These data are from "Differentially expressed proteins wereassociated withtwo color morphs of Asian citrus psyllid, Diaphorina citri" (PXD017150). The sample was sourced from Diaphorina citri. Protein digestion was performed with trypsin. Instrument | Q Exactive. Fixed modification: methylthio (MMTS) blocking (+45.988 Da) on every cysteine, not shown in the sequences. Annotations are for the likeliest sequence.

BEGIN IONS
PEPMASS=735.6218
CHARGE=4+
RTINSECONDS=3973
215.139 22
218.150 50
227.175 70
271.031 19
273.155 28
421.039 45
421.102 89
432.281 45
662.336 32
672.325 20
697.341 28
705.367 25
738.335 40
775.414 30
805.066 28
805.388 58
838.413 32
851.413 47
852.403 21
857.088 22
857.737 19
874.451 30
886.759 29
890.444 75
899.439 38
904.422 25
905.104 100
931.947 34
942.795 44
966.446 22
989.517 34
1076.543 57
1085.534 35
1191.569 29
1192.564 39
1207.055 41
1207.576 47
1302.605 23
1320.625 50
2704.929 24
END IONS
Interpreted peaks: 218.150: y(2) +AK; 432.281: y(4) +TI; 662.336: y(6) +DD; 775.414: y(7) +L; 890.444: y(8) +D; 989.517: y(9) +V; 1076.543: y(10) +S; 1191.569: y(11) +D; 1320.625: y(12) +E; 874.451: y(16)(2+); 931.947: y(17)(2+) +N[Deamidated]; 1085.534: y(20)(2+) +GHI; 805.066: y(22)(3+) +GW; 857.088: y(24)(3+) +GV; 905.104: y(26)(3+) +GS; 942.795: y(27)(3+) +L; 227.175: b(2) +IL; 1302.605: y(12)-18; 215.139: int(TI); 1192.564: y(11) iso1
Call: ILGSGVGWGHIN[Deamidated]GEKLEDSVDLDDTIAK - 0.90
Mods: deamidation on N12
Cleavages seen: 16 of 27
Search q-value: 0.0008
Species: Diaphorina citri
Order not shown by the fragments: G3-S4, G5-V6, G7-W8, G9-I11, G13-L16, T25-I26, A27-K28